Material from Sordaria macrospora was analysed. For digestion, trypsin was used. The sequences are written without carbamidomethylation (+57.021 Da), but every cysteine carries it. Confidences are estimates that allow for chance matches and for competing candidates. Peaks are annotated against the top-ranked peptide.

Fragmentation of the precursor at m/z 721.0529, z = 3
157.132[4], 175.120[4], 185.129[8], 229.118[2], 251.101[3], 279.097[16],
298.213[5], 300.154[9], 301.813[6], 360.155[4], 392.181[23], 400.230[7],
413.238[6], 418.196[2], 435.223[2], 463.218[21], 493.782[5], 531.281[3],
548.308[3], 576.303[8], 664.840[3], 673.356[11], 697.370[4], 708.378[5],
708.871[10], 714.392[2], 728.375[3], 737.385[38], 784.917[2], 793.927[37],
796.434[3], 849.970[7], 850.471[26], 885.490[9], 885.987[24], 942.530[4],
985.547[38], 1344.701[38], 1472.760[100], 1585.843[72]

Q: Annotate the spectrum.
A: y(1)+ (175.120); y(4)+ (400.230); y(10)+ (985.547); y(13)+ (1344.701); y(14)++ (708.378); y(15)+ (1472.760); y(16)+ (1585.843); y(17)++ (849.970); y(18)++ (885.490); b(2)+ (279.097); b(3)+ (392.181); b(4)+ (463.218); b(5)+ (576.303); y(7)-NH3+ (697.370); y(8)-NH3+ (796.434); y(15)-NH3++ (728.375); y(16)-NH3++ (784.917); a(2)+ (251.101); a(4)+ (435.223); a(5)+ (548.308); int(IA-CO) (157.132); int(IA) (185.129); int(DI) (229.118); int(IAI) (298.213); int(DIA) (300.154); int(PFD) (360.155); int(DIAI) (413.238)

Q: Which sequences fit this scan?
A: YDIAILGAPFDTAVTGRPGAR
Probability: 0.99
Other possibilities: nothing close

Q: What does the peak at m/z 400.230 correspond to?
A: m/z 400.230 is y(4)+: the last 4 residues (PGAR), charge 1+.